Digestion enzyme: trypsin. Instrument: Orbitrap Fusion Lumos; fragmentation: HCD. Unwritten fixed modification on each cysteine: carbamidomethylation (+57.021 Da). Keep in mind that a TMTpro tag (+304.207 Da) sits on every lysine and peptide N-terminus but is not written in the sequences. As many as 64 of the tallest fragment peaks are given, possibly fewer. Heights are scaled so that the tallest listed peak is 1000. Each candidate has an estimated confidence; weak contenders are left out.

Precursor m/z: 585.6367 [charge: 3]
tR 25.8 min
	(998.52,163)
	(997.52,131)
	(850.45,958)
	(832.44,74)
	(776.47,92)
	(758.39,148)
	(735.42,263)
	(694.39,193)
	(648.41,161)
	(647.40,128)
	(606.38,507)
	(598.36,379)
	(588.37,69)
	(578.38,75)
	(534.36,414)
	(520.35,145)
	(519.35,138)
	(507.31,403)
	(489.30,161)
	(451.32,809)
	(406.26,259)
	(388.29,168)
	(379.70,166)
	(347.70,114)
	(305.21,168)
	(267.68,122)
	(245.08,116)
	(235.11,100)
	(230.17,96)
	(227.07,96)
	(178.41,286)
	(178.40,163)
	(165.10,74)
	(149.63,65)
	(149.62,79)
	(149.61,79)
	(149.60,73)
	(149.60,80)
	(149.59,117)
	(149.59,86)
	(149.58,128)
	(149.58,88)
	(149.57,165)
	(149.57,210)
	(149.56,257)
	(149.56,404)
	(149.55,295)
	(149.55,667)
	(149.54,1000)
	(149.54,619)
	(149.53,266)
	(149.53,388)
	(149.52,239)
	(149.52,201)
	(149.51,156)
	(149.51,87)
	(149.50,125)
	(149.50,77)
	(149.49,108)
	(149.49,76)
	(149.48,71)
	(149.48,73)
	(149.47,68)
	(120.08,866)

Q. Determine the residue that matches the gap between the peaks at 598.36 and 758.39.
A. The match is cysteine (C) with carbamidomethylation: gap 160.03, residue mass 160.03.

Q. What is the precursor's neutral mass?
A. 1753.888 Da, calculated as (m/z − 1.00728) × 3.

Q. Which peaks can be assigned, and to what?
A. y1 (451.32), y2 (598.36), y3 (758.39), y3^2 (379.70), b1 (406.26), b2 (507.31), b3 (606.38), b4 (735.42), b5 (850.45), b6 (997.52), y2-CH4SO (534.36), y3-CH4SO (694.39), y3-CH4SO^2 (347.70), b2-H2O (489.30), b3-H2O (588.37), b5-H2O (832.44), a3 (578.38), immonium F (120.08), cleaved tag (305.21), b6+i (998.52)

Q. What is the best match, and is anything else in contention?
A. TTVEDFCM[Oxidation]K
Confidence: 0.99
Lower-ranked matches: n/a